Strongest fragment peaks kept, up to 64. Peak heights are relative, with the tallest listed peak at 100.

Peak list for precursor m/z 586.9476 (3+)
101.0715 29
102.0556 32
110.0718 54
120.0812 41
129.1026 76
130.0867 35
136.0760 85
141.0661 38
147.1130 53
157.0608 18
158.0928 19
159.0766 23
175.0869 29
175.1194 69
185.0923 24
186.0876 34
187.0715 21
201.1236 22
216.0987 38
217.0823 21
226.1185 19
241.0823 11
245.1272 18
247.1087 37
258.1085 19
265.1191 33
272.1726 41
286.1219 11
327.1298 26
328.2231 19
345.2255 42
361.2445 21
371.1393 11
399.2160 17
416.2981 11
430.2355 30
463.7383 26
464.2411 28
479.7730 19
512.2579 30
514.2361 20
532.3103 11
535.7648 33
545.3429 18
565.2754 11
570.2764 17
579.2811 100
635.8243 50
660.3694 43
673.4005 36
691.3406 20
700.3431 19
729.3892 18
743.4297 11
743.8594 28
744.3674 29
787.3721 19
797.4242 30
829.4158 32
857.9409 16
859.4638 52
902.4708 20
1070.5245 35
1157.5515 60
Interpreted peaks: {"y1": 175.12, "y3": 345.23, "y6": 660.37, "y7": 797.42, "y7(2+)": 399.22, "y8(2+)": 463.74, "y10": 1070.52, "y10(2+)": 535.76, "y11": 1157.55, "y11(2+)": 579.28, "y12(2+)": 635.82, "y13(2+)": 700.34, "y14(2+)": 743.86, "y15(2+)": 787.37, "b3": 186.09, "y11-H2O(2+)": 570.28, "y13-H2O(2+)": 691.34, "a3": 158.09, "GAS internal": 216.10, "immonium E": 102.06, "immonium H": 110.07, "y8(2+) 13C": 464.24, "y14(2+) 13C": 744.37}
Best candidate: GGASSEISGSEHTVDGIR
Confidence in the match: 99%
Modifications: none
Cleavages seen: 11 of 17
Residues whose order the peaks leave open: G1-A3, G9-S10, T13-D15, G16-I17

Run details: Species: Homo sapiens. Sample conditions: material: stimulated saliva; extract: LysC and trypsin digest; method: nano-LC C18 reversed phase, Q Exactive HF, top12 DDA HCD. How were the ions fragmented? By HCD.